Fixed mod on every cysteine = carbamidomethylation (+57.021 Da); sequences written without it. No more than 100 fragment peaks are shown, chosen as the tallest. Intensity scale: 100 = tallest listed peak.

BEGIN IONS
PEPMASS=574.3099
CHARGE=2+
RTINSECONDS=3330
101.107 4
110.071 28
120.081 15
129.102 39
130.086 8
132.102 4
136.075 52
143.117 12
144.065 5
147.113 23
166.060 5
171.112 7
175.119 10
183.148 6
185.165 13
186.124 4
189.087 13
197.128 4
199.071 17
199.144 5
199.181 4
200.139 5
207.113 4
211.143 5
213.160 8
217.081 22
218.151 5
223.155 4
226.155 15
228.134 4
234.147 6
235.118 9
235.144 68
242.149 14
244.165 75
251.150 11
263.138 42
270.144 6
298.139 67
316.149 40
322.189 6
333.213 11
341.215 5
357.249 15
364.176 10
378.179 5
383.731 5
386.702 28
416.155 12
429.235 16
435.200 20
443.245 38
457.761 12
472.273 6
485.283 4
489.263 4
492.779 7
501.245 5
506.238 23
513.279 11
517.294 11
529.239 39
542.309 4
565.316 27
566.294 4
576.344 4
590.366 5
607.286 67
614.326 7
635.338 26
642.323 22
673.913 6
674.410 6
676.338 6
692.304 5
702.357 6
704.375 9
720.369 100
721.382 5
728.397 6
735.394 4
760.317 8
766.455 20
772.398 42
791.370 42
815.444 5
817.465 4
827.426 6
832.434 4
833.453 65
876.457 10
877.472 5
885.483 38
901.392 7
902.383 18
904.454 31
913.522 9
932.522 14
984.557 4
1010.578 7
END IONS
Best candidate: YVIHYDIPK
Est. probability: 99%
Chemical formula: C56H82N12O14 | Theoretical neutral mass: 1146.6073 Da | Explained intensity: 44% | Cleavages seen: 8 of 8 | Measured neutral mass: 1146.605 Da
Annotated peaks:
101.107 imm. K
110.071 imm. H
129.102 y1-H2O
130.086 y1-NH3
136.075 imm. Y
147.113 y1
226.155 y2-H2O
235.144 a2
244.165 y2
263.138 b2
357.249 y3
386.702 y6++
416.155 int HYD
443.245 y7++
472.273 y4
485.283 a4
492.779 y8++
513.279 b4
529.239 int IHYD
635.338 y5
676.338 b5
772.398 y6
791.370 b6
876.457 a7
885.483 y7
904.454 b7
984.557 y8
Likely interfering peptide: DTVILTAGCAK, 2+, precursor 574.80. Ions: b2 217.081, y2 218.151, b3 316.149, y3 378.179, b4 429.235, y4 435.200, y5 506.238, y6 607.286, y7 720.369, y8 833.453, y9 932.522

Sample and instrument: Proteins were proteolysed with trypsin. Instrument: Orbitrap Exploris 480, HCD.